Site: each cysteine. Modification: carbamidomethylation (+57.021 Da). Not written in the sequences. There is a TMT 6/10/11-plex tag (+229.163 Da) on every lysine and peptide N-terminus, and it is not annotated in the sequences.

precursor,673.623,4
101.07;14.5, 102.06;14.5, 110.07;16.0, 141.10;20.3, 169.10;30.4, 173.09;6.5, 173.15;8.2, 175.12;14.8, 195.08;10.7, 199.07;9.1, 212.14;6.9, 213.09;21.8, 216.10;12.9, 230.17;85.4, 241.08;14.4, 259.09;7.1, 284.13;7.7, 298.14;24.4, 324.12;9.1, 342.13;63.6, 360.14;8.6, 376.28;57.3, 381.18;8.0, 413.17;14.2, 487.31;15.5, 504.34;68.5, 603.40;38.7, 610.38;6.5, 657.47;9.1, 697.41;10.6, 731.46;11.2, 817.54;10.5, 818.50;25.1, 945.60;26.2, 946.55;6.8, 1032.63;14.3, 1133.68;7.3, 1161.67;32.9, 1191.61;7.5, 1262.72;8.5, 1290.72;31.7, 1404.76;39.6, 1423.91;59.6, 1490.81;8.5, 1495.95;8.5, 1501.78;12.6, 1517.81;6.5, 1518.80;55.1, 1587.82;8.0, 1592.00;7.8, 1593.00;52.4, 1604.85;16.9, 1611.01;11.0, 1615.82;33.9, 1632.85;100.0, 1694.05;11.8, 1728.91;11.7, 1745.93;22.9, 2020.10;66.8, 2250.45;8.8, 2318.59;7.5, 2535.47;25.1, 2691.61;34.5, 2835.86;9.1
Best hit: VMKQSEENNNLQSQVQK (prob. 99%)
Mods: only the fixed ones; Theoretical neutral mass: 2690.4630 Da; Intensity explained: 56%; Bonds covered: 14 of 16; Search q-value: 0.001; Organism: Homo sapiens; Measured neutral mass: 2690.463 Da
Ions assigned:
101.07;14.5 imm(Q), 102.06;14.5 imm(E), 110.07;16.0 ?, 141.10;20.3 ?, 169.10;30.4 ?, 173.09;6.5 ?, 173.15;8.2 ?, 175.12;14.8 ?, 195.08;10.7 ?, 199.07;9.1 ?, 212.14;6.9 ?, 213.09;21.8 ?, 216.10;12.9 internal QS, 230.17;85.4 whole tag, 241.08;14.4 internal EE-H2O, 259.09;7.1 internal EE, 284.13;7.7 ?, 298.14;24.4 ?, 324.12;9.1 ?, 342.13;63.6 ?, 360.14;8.6 ?, 376.28;57.3 y1, 381.18;8.0 ?, 413.17;14.2 ?, 487.31;15.5 y2-NH3, 504.34;68.5 y2, 603.40;38.7 y3, 610.38;6.5 ?, 657.47;9.1 ?, 697.41;10.6 ?, 731.46;11.2 y4, 817.54;10.5 b3, 818.50;25.1 y5, 945.60;26.2 b4, 946.55;6.8 y6, 1032.63;14.3 b5, 1133.68;7.3 a6, 1161.67;32.9 b6, 1191.61;7.5 ?, 1262.72;8.5 a7, 1290.72;31.7 b7, 1404.76;39.6 b8, 1423.91;59.6 ?, 1490.81;8.5 a9, 1495.95;8.5 ?, 1501.78;12.6 b9-NH3, 1517.81;6.5 ?, 1518.80;55.1 b9, 1587.82;8.0 ?, 1592.00;7.8 ?, 1593.00;52.4 ?, 1604.85;16.9 a10, 1611.01;11.0 ?, 1615.82;33.9 b10-NH3, 1632.85;100.0 b10, 1694.05;11.8 ?, 1728.91;11.7 b11-NH3, 1745.93;22.9 b11, 2020.10;66.8 ?, 2250.45;8.8 ?, 2318.59;7.5 ?, 2535.47;25.1 ?, 2691.61;34.5 ?, 2835.86;9.1 ?

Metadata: This one is from Homo sapiens. The sample: strain: iPSC line with NKX2-1 GFP and SFTPC tdTomato reporters; material: iPSC-derived alveolar epithelial type 2 cells; genotype: doxycycline-inducible KRAS G12D in AAVS1; extract: whole proteome; tmt mix: doxycycline vs vehicle. The digestion used trypsin. Spectra from Q Exactive HF-X. Fragments with a clear isotope pattern were recalculated as singly charged ions.